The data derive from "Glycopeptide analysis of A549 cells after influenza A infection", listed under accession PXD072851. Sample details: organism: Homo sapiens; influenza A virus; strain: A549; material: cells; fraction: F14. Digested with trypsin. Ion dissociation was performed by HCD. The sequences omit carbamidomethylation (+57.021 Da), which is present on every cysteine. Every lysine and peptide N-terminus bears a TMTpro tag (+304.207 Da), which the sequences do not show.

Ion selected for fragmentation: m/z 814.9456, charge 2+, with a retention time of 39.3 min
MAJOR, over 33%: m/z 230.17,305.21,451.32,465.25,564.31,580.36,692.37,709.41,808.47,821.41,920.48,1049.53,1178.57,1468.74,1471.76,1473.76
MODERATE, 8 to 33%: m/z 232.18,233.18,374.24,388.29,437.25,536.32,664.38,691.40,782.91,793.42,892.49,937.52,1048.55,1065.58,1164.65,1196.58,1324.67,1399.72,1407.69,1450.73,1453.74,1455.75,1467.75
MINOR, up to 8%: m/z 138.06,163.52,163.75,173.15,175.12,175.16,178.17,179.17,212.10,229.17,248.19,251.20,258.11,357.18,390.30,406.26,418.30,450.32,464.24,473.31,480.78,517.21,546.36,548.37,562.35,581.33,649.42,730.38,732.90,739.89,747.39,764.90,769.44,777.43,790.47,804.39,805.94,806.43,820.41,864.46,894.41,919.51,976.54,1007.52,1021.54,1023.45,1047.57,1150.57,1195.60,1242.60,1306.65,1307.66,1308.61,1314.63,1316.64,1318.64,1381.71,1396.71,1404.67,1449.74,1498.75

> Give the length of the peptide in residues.
8 residues.

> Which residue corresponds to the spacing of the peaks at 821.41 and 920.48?
The gap comes to 99.07. The residue that fits is valine (V), residue mass 99.07.

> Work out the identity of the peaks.
| m/z | ion |
|---|---|
| 821.41 | b4 |
| 465.25 | b1 |
| 451.32 | y1 |
| 920.48 | b5 |
| 709.41 | y3 |
| 692.37 | b3 |
| 1049.53 | b6 |
| 564.31 | b2 |
| 580.36 | y2 |
| 305.21 | cleaved tag |
| 808.47 | y4 |
| 1178.57 | b7 |
| 937.52 | y5 |
| 536.32 | a2 |
| 1065.58 | y6 |
| 437.25 | a1 |
| 1164.65 | y7 |
| 793.42 | a4 |
| 1048.55 | y6-17 |
| 664.38 | a3 |
| 892.49 | a5 |
| 691.40 | y3-18 |
| 806.43 | precursor-17^2 |
| 919.51 | y5-18 |
| 805.94 | precursor-18^2 |
| 1047.57 | y6-18 |
| 1150.57 | a7 |
| 357.18 | internal VQE |
| 1021.54 | a6 |
| 562.35 | y2-18 |
| 258.11 | internal QE |
| 804.39 | b4-17 |

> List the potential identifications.
CVQEVEEK
Estimated probability: 0.99

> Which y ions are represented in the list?
y1, y2, y3, y4, y5, y6 and y7.

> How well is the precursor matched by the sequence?
The theoretical m/z is 814.9441, which gives an error of +1.8 ppm.